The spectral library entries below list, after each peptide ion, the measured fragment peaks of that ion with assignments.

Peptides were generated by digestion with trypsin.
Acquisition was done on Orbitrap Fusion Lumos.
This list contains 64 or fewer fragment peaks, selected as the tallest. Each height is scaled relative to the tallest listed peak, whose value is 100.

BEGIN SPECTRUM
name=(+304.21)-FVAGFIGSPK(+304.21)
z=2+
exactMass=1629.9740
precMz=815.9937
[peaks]
226.814/11
226.830/8
230.170/13
232.177/1
233.178/5
305.214/16 (whole tag)
319.209/2
323.225/2
387.235/4
388.233/2
388.287/6
391.246/3
393.254/3
404.285/2
424.288/17 (a1)
451.283/1
451.320/10 (y1)
452.283/59 (b1)
465.270/1
523.356/9 (a2)
531.287/2
547.370/3
548.372/100 (y2)
550.348/1
551.351/41 (b2)
594.394/4 (a3)
617.396/3 (y3-H2O)
622.388/30 (b3)
633.893/4
634.391/7
635.405/18 (y3)
674.416/5 (y4-H2O)
679.409/26 (b4)
690.934/4
692.426/50 (y4)
745.465/2
798.482/22 (a5)
805.508/22 (y5)
806.991/7 (precursor-H2O^2+)
825.479/2
826.477/50 (b5)
848.464/2
911.571/4 (a6)
939.560/31 (b6)
947.541/2
952.579/8 (y6)
991.588/2 (y7-H2O)
996.461/2
996.582/18 (b7)
1009.599/18 (y7)
1055.620/8 (a8)
1062.625/1 (y8-H2O)
1065.607/5 (b8-H2O)
1080.636/22 (y8)
1083.615/28 (b8)
1179.706/10 (y9)
1198.676/2
1326.776/5
1398.806/2
1401.818/5
1451.838/3
1469.845/33
1473.850/19
1475.861/25
END SPECTRUM
Confidence: 99%

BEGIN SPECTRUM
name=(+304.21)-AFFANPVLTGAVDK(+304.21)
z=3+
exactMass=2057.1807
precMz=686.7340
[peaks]
120.080/3 (immonium F)
169.133/10 (internal PV-CO)
186.087/4 (internal AN)
197.128/5 (internal PV)
215.138/1 (internal LT)
226.815/3
226.831/2
230.113/3 (internal TGA)
230.169/2
233.178/1
254.149/2
305.214/2 (whole tag)
310.211/3 (internal PVL)
311.170/2 (internal NPV)
333.155/2 (internal FAN)
335.697/4
371.215/10
376.251/6 (b1)
388.286/2
393.248/3
405.727/2
428.236/14
451.319/21 (y1)
454.252/4
476.263/1
476.763/18
503.786/10
512.299/4
517.783/3
523.318/13 (b2)
526.296/6
565.343/2
566.346/35 (y2)
615.845/1
642.391/2 (a3)
652.869/1
665.413/21 (y3)
669.383/1
670.386/25 (b3)
713.429/1 (a4)
736.451/9 (y4)
740.416/1
741.423/28 (b4)
758.449/2
793.471/16 (y5)
810.444/3
827.470/5 (a5)
854.463/5
855.465/100 (b5)
894.518/15 (y6)
952.518/2 (b6)
989.588/1 (y7-H2O)
1007.603/9 (y7)
1023.585/1 (a7)
1034.560/1 (b7-NH3)
1051.587/6 (b7)
END SPECTRUM
Confidence: 99%